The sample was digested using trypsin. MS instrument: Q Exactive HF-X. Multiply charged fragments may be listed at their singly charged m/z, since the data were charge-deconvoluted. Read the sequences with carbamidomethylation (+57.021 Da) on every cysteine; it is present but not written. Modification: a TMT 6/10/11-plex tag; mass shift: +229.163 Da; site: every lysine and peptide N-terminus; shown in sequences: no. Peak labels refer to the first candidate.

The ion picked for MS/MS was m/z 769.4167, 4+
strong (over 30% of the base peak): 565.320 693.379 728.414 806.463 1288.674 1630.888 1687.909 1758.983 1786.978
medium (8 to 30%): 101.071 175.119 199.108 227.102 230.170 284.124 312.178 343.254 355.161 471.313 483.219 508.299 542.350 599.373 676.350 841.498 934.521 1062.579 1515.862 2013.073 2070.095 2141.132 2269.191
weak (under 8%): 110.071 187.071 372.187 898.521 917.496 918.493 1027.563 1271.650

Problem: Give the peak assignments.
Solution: 175.119 = y1 +R, 312.178 = y2 +H, 508.299 = y4 +PV, 565.320 = y5 +G, 693.379 = y6 +Q, 806.463 = y7 +L, 934.521 = y8 +Q, 1062.579 = y10 +GA, 1288.674 = y12 +PE, 343.254 = b1 +I, 471.313 = b2 +Q, 542.350 = b3 +A, 599.373 = b4 +G, 728.414 = b5 +E, 841.498 = b6 +I, 898.521 = b7 +G, 1027.563 = b8 +E, 1515.862 = b10 +MK, 1630.888 = b11 +D, 1687.909 = b12 +G, 1786.978 = b13 +V, 2013.073 = b15 +PE, 2070.095 = b16 +G, 2141.132 = b17 +A, 2269.191 = b18 +Q, 676.350 = y6-NH3, 917.496 = y8-NH3, 1271.650 = y12-NH3, 1758.983 = a13, 187.071 = internal GE, 199.108 = internal PE-CO, 227.102 = internal PE, 284.124 = internal PEG, 355.161 = internal PEGA, 483.219 = internal PEGAQ, 101.071 = imm. Q, 110.071 = imm. H, 230.170 = whole tag, 918.493 = y8-NH3 13C

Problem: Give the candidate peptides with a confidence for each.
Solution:
1. IQAGEIGEMKDGVPEGAQLQGPVHR: 99%